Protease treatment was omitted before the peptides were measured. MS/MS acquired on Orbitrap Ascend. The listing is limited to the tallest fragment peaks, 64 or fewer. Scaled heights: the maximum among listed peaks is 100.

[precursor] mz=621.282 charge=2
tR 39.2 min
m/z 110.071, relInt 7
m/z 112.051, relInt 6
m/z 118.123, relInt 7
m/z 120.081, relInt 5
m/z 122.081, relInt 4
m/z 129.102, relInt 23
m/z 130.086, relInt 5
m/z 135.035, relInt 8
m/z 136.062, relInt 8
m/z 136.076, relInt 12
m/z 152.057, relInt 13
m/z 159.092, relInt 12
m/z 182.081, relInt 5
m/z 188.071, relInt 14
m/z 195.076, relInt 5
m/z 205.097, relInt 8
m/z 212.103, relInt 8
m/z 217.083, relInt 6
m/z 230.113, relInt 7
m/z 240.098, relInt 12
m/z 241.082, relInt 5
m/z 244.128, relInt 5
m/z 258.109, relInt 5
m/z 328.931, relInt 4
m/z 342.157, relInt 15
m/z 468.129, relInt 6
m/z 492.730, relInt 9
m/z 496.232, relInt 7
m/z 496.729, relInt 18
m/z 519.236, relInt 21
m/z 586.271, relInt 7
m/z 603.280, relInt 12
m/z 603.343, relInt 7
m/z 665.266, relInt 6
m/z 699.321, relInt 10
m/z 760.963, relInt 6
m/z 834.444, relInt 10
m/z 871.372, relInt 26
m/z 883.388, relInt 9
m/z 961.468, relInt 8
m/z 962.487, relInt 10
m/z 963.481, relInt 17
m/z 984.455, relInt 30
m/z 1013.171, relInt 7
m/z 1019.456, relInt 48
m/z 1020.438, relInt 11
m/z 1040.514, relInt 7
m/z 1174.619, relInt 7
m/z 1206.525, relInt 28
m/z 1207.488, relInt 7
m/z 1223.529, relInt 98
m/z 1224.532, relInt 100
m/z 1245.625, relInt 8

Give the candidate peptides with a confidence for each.
QEIGDKNDHW 0.99

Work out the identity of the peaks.
110.071 imm H, 159.092 imm W, 205.097 y1, 230.113 a2, 240.098 b2-H2O, 241.082 b2-NH3, 258.109 b2, 342.157 y2, 492.730 y8++, 519.236 b9++, 699.321 y5, 871.372 y7, 883.388 b8-NH3, 984.455 y8, 1019.456 b9-H2O, 1020.438 b9-NH3

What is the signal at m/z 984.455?
m/z 984.455, ion y8, the last 8 residues (IGDKNDHW), charge 1+.

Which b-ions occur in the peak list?
b2 and b9.

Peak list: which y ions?
y1, y2, y5, y7 and y8.